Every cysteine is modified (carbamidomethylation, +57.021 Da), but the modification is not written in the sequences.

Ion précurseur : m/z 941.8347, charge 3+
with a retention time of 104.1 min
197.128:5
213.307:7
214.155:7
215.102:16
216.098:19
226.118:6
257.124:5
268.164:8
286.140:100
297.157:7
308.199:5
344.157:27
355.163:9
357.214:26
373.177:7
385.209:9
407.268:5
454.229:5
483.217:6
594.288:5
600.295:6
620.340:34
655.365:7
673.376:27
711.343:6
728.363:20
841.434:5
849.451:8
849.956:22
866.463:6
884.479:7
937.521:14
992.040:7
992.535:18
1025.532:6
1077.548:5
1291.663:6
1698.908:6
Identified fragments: 215.102: internal DV, 216.098: internal SQ, 257.124: internal QQ, 286.140: b3, 308.199: internal LPP, 344.157: internal SQQ, 357.214: a4, 385.209: b4, 407.268: internal PPLV, 454.229: b5-H2O, 600.295: b6, 655.365: y5-H2O, 673.376: y5, 711.343: b7-NH3, 728.363: b7, 841.434: b8, 849.451: y15^2, 992.040: y18^2, 1291.663: y11
Proposed sequence: VADVSQQIATLPPLVFAGEVDNLRDR
Estimated confidence: fairly high
Modified residues: none
Elemental formula: C124H203N35O40
Explained intensity: 62%

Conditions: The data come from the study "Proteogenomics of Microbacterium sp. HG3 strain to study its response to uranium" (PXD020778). The sample was taken from Microbacterium sp. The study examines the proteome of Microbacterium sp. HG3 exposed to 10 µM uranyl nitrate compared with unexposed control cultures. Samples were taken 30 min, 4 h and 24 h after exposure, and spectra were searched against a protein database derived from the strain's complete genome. Sample details: strain: HG3. Proteolytic enzyme: trypsin. The experiment used Q Exactive HF as its mass spectrometer.